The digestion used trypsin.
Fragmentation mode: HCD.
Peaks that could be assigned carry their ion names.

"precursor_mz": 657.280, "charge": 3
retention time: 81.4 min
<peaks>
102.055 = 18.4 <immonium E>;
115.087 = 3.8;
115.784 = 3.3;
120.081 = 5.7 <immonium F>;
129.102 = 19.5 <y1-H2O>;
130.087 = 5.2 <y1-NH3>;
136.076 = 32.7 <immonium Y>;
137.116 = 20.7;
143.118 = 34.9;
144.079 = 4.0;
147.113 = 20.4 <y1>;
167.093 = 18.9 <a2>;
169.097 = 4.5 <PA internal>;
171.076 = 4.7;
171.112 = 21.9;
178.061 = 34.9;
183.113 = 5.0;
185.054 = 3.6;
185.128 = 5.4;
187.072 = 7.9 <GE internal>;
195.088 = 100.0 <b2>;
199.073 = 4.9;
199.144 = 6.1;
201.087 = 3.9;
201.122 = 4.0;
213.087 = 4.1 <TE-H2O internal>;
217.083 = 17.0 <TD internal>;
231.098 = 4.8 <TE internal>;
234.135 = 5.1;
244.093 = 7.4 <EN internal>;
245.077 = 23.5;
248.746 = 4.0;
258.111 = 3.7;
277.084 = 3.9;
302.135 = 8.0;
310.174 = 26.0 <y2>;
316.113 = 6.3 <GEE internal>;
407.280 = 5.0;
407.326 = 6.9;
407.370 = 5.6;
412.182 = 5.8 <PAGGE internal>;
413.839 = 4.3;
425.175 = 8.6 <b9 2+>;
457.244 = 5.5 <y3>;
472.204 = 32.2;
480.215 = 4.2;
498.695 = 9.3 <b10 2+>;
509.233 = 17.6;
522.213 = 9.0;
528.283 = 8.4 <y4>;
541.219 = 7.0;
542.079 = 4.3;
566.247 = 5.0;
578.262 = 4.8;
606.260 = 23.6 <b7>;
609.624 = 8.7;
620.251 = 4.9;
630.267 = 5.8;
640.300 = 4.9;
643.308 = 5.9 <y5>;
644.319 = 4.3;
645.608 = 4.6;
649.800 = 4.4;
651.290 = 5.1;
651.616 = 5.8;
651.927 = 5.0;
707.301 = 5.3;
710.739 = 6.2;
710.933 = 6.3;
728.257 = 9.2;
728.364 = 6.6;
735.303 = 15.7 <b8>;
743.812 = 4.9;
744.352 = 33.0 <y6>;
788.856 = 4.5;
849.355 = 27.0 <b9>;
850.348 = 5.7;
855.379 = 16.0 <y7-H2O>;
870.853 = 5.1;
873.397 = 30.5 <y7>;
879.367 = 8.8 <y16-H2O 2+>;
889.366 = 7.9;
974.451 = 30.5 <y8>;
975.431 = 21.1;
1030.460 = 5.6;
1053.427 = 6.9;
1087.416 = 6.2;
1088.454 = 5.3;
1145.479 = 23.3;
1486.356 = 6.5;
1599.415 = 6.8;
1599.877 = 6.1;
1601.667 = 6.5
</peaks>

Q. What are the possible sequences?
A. GHPAGGEENM[+15.9949]TETDAFYK - confident, 99%

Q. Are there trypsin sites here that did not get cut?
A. Missed cleavages: none.

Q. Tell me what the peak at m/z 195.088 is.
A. m/z 195.088 is identified as b2, representing the first 2 residues (GH), charge 1+.

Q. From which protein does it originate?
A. Caspase-6 (CASP6, P55212), residues 10 to 27.

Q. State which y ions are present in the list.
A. y1, y2, y3, y4, y5, y6, y7 and y8.